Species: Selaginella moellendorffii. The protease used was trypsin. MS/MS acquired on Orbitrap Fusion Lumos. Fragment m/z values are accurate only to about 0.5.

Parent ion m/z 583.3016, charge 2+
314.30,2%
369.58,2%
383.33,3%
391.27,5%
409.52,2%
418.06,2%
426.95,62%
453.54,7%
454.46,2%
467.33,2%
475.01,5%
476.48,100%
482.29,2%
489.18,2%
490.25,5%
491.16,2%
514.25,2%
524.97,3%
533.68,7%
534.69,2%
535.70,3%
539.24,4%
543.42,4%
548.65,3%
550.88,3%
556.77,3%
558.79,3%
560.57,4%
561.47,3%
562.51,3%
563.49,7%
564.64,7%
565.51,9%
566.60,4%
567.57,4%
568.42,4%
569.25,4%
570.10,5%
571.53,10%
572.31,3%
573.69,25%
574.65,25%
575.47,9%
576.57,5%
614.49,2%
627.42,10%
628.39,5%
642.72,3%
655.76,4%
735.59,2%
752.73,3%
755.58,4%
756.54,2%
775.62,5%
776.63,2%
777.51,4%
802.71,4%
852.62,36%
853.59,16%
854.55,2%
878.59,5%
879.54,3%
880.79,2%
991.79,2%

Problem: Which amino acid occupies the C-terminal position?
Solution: Arginine (R).

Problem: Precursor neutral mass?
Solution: 1164.589 Da, found by subtracting 1.00728 from the m/z and multiplying the difference by 2.

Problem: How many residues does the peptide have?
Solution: Its length is 10 residues.

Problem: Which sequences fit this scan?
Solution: VDVPQHVSER
Posterior probability: 99%

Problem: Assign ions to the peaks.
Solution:
a4 383.33
y3 391.27
y7 2+ 426.95
y8 2+ 476.48
y4 490.25
y4 isotope 491.16
b5 539.24
prec-H2O 2+ 574.65
y5 627.42
y5 isotope 628.39
y6 755.58
y6 isotope 756.54
b7 775.62
b7 isotope 776.63
y7 852.62
y7 isotope 853.59

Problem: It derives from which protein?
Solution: Uncharacterized protein (SELMODRAFT_444278, D8S8M4), residues 2177 to 2186.

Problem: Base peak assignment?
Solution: The peak at m/z 476.48 belongs to y8 2+, i.e. the last 8 residues (VPQHVSER), charge 2+.